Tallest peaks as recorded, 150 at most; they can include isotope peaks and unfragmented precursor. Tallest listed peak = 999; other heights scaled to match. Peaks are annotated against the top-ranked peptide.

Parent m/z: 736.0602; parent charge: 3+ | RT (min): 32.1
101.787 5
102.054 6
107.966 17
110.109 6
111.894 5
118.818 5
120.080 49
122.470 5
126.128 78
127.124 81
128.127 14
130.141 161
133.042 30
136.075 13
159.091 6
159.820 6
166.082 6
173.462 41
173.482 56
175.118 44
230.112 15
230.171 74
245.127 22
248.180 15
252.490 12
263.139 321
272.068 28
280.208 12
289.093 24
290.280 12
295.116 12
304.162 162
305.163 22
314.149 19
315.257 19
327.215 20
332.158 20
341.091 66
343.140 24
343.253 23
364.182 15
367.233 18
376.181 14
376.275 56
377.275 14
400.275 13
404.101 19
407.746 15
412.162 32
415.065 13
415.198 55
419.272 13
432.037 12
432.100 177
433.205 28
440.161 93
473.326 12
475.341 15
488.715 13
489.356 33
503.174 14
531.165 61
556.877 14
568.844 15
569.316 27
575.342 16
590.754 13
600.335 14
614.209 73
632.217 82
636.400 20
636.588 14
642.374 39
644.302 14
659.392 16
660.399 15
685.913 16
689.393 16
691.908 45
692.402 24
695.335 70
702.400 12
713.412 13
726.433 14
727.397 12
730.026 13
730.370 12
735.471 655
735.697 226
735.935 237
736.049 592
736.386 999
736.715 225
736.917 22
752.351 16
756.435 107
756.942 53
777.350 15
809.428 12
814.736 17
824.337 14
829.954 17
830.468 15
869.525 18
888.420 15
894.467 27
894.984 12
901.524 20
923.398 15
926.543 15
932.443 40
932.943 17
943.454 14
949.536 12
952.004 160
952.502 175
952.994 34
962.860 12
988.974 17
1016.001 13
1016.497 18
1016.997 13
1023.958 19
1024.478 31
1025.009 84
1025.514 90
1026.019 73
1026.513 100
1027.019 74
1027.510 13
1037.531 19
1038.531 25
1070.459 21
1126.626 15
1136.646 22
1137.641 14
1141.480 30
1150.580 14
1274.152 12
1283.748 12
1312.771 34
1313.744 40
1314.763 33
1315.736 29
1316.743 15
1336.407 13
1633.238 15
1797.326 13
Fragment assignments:
* 175.118 = y1
* 304.162 = y2
* 824.337 = y6
* 923.398 = y7
* 1070.459 = y8
* 777.350 = y13^2
* 932.443 = y16^2
* 343.253 = b1
* 400.275 = b2
* 327.215 = b4^2
* 568.844 = b9^2
* 1283.748 = b10
* 642.374 = b10^2
* 691.908 = b11^2
* 756.435 = b12^2
* 829.954 = b13^2
* 894.467 = b14^2
* 952.004 = b15^2
* 636.400 = b4-NH3
* 367.233 = b5-NH3^2
* 901.524 = b7-NH3
* 315.257 = a1
* 730.370 = precursor-NH3^3
* 736.049 = precursor^3
* 102.054 = immonium E
* 120.080 = immonium F
* 230.171 = intact tag
* 126.128 = reporter ion
* 127.124 = reporter ion
* 128.127 = reporter ion
* 130.141 = reporter ion
* 305.163 = y2+i
* 736.386 = precursor^3+i
* 736.715 = precursor^3+2i
* 756.942 = b12^2+i
* 932.943 = y16^2+i
* 952.502 = b15^2+i
Top candidate: [+229.1629]-IGPRPPAFAFVEFEDER - probable, 90%
Formula: C100[13C]4H153N24[15N]O28
Mass error: +7.5 ppm
Matched intensity: 45%
Source protein: RRM domain-containing protein (CHLRE_01g026450v5, A8HQ72)
Protein positions: 37-53
Protein's organism: Chlamydomonas reinhardtii
Neutral mass: 2205.159 Da

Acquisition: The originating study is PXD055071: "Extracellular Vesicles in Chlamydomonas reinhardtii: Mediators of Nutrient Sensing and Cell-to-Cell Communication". Derived from Chlamydomonas reinhardtii. Sample conditions: material: extracellular vesicles from culture medium. Proteolysis was carried out with trypsin. Instrument and fragmentation method: Orbitrap Fusion, HCD.